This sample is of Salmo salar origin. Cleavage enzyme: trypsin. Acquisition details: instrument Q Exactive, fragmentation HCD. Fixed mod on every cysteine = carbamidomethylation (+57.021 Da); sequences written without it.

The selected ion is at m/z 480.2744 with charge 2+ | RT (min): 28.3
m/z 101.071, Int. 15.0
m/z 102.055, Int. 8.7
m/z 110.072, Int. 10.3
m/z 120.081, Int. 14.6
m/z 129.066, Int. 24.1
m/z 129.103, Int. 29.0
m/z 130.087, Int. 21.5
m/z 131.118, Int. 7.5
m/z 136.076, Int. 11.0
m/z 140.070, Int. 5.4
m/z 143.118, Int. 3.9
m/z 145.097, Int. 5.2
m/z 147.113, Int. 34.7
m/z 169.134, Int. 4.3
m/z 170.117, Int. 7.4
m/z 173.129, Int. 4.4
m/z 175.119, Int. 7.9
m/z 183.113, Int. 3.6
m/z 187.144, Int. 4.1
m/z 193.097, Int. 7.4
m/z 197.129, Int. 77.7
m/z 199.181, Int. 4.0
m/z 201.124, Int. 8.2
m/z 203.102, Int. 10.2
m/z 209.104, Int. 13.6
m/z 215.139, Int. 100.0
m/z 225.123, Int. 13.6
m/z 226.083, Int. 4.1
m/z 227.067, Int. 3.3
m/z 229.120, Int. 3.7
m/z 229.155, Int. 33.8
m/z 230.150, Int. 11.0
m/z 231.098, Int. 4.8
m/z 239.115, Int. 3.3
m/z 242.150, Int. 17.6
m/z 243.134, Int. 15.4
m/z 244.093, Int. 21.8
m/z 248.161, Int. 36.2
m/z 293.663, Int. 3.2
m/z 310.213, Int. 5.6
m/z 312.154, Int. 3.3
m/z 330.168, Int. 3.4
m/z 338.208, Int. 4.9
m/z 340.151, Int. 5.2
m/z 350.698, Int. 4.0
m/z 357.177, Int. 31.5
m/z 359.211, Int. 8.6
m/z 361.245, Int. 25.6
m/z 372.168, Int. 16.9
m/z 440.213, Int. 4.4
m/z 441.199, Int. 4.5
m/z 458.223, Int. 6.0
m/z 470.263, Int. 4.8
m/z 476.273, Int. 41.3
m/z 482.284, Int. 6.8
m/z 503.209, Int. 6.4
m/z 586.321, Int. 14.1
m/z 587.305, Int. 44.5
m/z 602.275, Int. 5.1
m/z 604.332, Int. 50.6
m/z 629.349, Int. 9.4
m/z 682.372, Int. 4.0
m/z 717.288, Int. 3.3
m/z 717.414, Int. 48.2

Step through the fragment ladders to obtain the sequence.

A precursor at m/z 480.2744 with charge 2+ means a neutral mass of 958.534 Da.

y-ion series, C-terminus onward, starting at 19.018 (water plus a proton):
y1 147.113: +128.095 = K
y2 248.161: +101.048 = T
y3 361.245: +113.084 = L/I
y4 476.273: +115.028 = D
y5 604.332: +128.059 = Q
y6 717.414: +113.082 = L/I
Between the last y ion and the whole peptide (MH+): 242.13 = tentatively E + L/I, or K + N, order unknown

So far the sequence reads (242.13 Da)LQDLTK, with masses in place of the unread parts. L is written for L/I.

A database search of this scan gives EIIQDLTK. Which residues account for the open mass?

242.13 = EI (calculated 242.127)
Its calculated mass is 958.534 Da, and the precursor gives 958.534.

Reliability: 99%
Labelled peaks: a2 = 215.139, y5 = 604.332, y6 = 717.414, y5-NH3 = 587.305, y4 = 476.273, y2 = 248.161, y1 = 147.113, IQD internal = 357.177, y1-H2O = 129.103, y3 = 361.245, QD internal = 244.093, y1-NH3 = 130.087, IQ internal = 242.150, b2 = 243.134, imm(Q) = 101.071, y5-H2O = 586.321, b2-H2O = 225.123, y2-H2O = 230.150, a1 = 102.055, y6++ = 359.211, DL-CO internal = 201.124, QDLT internal = 458.223, b3-H2O = 338.208, IIQD internal = 470.263, y6-NH3++ = 350.698, DL internal = 229.120, DLT internal = 330.168, DLT-H2O internal = 312.154, y5-H2O++ = 293.663